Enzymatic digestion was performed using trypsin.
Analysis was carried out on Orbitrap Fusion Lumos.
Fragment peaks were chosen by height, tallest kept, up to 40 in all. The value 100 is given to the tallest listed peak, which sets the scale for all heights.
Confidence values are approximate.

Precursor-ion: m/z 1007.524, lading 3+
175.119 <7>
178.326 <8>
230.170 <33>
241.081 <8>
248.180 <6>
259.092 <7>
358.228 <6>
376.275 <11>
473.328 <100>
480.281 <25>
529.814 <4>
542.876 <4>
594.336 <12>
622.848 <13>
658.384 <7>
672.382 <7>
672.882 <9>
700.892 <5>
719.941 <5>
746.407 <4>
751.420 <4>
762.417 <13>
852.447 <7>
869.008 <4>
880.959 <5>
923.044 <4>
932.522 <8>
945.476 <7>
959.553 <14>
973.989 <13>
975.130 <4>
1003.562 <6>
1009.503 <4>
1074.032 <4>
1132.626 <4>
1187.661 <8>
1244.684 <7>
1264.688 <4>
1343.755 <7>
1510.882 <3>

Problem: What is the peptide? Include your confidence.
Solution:
  [TMT6plex]-QK[TMT6plex]EDVEGVGTSDGEGAAGLSSDPK[TMT6plex] (secure, 99%)

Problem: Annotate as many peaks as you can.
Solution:
intact tag: 230.170
b_1: 358.228
y_1: 376.275
y_2: 473.328
b_4(2+): 480.281
b_5(2+): 529.814
b_6(2+): 594.336
b_7(2+): 622.848
b_8(2+): 672.382
b_8(2+) M+1: 672.882
b_9(2+): 700.892
b_10(2+): 751.420
y_5: 762.417
b_12(2+): 852.447
b_13(2+): 880.959
y_7: 932.522
b_14(2+): 945.476
b_4: 959.553
b_15(2+): 973.989
y_8: 1003.562
b_16(2+): 1009.503
b_6: 1187.661
b_7: 1244.684
b_8: 1343.755